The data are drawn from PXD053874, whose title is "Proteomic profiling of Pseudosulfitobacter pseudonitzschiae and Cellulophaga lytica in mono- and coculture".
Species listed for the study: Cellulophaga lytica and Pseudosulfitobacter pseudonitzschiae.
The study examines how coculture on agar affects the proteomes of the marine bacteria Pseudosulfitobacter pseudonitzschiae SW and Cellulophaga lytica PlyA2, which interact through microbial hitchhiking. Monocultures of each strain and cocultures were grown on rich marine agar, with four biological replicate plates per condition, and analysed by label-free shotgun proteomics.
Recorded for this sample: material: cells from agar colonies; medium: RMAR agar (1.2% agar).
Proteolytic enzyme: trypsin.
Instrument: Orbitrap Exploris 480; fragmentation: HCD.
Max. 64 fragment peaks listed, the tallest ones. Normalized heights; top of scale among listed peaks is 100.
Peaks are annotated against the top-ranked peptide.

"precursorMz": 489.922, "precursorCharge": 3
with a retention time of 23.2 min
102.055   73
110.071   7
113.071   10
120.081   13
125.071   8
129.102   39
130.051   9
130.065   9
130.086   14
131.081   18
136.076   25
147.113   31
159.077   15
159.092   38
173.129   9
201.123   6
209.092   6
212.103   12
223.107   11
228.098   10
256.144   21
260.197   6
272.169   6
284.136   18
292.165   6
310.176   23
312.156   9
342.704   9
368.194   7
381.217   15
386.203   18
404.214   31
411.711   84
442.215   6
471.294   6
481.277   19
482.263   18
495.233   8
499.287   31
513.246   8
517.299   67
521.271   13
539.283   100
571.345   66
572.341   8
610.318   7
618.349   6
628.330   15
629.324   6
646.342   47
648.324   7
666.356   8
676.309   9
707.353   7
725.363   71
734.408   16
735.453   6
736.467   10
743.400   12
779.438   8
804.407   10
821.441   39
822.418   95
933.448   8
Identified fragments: 102.06 = imm E; 129.10 = y1-H2O+; 130.09 = y1-NH3+; 131.08 = internal GT-CO; 136.08 = imm Y; 147.11 = y1+; 159.08 = internal GT; 159.09 = b3++; 173.13 = internal SI-CO; 201.12 = internal SI; 292.17 = y2-H2O+; 310.18 = y2+; 381.22 = y3+; 386.20 = b4-H2O+; 404.21 = b4+; 411.71 = y7++; 482.26 = y4+; 499.29 = b5-H2O+; 513.25 = internal PWGTA; 517.30 = b5+; 521.27 = y5-H2O+; 539.28 = y5+; 618.35 = a6+; 628.33 = b6-H2O+; 646.34 = b6+; 676.31 = internal PWGTAY; 707.35 = y6-H2O+; 725.36 = y6+; 743.40 = b7+; 804.41 = y7-H2O+; 822.42 = y7+; 933.45 = y8-H2O+
Top candidate: KSTSIEPWGTAYK
Match confidence: confident
PTMs: none | Chemical formula: C67H102N16O21 | Monoisotopic mass: 1466.7405 Da | Share of listed intensity explained: 71% | Backbone bonds with an ion: 10 of 12 | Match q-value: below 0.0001 | Taxon: Cellulophaga lytica | Order not fixed by the main ion series: K1-T3